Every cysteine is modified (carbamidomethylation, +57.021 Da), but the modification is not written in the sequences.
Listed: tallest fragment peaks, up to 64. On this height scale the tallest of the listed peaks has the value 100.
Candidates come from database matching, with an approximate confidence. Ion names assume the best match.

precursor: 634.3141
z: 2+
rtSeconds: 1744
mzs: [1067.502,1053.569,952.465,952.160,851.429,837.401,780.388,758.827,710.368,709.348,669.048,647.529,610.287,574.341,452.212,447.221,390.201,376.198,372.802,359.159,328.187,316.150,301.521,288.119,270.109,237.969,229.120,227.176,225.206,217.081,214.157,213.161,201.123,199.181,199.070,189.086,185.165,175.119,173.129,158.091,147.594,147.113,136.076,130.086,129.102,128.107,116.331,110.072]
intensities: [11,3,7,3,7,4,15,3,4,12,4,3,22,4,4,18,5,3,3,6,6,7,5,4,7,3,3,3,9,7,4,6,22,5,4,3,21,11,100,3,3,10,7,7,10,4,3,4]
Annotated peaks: y1 +K (147.113), y3 +NE (390.201), y4 +G (447.221), y5 +Y (610.287), y6 +V (709.348), y7 +A (780.388), y8 +A (851.429), y9 +T (952.465), y10 +D (1067.502), b2 +SI (201.123), b3 +D (316.150), y1-18 (129.102), y1-17 (130.086), a2 (173.129), int(DT-28) (189.086), int(DT-18) (199.070), int(DT) (217.081), int(ID) (229.120), int(DTA-18) (270.109), int(DTA) (288.119), int(DTAA) (359.159), imm. Y (136.076)
Sequence: SIDTAAVYGNEK (prob. 0.99)
Formula: C54H86N14O21
Calculated monoisotopic mass: 1266.6092 Da
Error: +3.5 ppm
Explained intensity: 70%
Observed mass: 1266.614 Da

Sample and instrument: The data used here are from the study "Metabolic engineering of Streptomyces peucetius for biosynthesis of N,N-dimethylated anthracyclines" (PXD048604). Source species: Streptomyces peucetius subsp. caesius. Proteins were proteolysed with trypsin. MS instrument: Q Exactive HF | fragmentation: HCD.